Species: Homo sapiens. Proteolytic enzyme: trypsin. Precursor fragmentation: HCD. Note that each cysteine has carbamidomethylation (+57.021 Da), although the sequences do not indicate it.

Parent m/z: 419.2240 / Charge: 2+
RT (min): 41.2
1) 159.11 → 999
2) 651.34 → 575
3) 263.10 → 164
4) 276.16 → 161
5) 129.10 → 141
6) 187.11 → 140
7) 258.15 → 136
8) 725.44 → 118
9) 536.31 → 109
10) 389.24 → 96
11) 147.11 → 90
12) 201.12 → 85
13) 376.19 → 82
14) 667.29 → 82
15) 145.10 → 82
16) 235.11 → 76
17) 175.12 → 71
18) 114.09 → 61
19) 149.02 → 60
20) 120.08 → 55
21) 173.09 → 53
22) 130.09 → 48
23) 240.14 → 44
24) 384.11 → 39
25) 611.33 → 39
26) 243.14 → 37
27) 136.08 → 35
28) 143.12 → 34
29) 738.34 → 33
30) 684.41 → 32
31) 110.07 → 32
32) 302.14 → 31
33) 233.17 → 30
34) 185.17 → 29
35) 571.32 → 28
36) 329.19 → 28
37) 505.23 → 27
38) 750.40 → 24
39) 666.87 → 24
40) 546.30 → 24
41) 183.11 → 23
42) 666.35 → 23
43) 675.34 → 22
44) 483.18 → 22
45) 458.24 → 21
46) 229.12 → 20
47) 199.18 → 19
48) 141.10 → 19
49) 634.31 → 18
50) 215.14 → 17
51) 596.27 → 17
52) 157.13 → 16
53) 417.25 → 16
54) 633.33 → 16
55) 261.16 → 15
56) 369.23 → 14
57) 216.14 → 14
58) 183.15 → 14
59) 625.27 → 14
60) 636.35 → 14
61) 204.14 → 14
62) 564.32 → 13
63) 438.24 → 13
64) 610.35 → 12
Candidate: SVDFIEK
Probability correct: 99%
Mods: none
Formula: C38H60N8O13
Mass error: +6.5 ppm
Share of listed intensity explained: 69%
From protein: Dual specificity protein phosphatase 16 (DUSP16, Q9BY84)
Location: 226-232
Ion assignments:
a2 159.11
y5 651.34
internal DF 263.10
y2 276.16
y1-H2O 129.10
b2 187.11
y2-H2O 258.15
y4 536.31
y3 389.24
y1 147.11
internal DFI 376.19
internal DF-CO 235.11
F immonium 120.08
y1-NH3 130.09
internal IE 243.14
b3 302.14
internal FI-CO 233.17
internal DFIE 505.23
y6 750.40
y5-NH3 634.31
internal IE-CO 215.14
y5-H2O 633.33
internal FI 261.16